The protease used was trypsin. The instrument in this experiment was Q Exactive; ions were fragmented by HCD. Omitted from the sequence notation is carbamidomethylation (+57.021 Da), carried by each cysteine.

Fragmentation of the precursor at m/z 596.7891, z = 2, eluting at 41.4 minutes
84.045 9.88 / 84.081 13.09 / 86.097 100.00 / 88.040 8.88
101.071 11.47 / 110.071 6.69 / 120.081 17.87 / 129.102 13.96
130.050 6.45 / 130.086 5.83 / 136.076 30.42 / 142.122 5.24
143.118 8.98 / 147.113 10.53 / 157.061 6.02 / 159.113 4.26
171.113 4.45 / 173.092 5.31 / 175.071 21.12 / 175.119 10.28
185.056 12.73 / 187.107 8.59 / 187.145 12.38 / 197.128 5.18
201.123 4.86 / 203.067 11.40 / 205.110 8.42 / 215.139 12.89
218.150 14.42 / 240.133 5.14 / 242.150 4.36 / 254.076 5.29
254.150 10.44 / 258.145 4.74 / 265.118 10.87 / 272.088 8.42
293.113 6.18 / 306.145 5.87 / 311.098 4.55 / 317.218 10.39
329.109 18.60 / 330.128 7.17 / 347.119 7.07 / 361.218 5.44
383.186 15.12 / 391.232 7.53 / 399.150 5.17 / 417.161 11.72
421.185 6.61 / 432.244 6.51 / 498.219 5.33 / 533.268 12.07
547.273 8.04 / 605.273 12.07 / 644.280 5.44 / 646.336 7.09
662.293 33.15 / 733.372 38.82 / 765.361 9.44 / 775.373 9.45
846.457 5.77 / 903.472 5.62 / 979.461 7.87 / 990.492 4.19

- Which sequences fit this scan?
  DSSGISVDDVAK
Estimated probability: 99%

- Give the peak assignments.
  Imm-K-NH3	84.081
Imm-L/I	86.097
a1	88.040
y1-H2O	129.102
y1-NH3	130.086
internal-GI-CO	143.118
y1	147.113
internal-SV-CO	159.113
internal-GI	171.113
a2	175.071
b2-H2O	185.056
internal-SV	187.107
y2-NH3	201.123
b2	203.067
y2	218.150
internal-SGI-H2O	240.133
internal-SGI	258.145
b3-H2O	272.088
y3	317.218
b4-H2O	329.109
internal-VDD	330.128
b4	347.119
internal-SVDD	417.161
y4	432.244
y5	547.273
y6	646.336
y7	733.372
y8	846.457
y9	903.472

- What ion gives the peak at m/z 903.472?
  At m/z 903.472 the ion is y9, which denotes the last 9 residues (GISVDDVAK), charge 1+.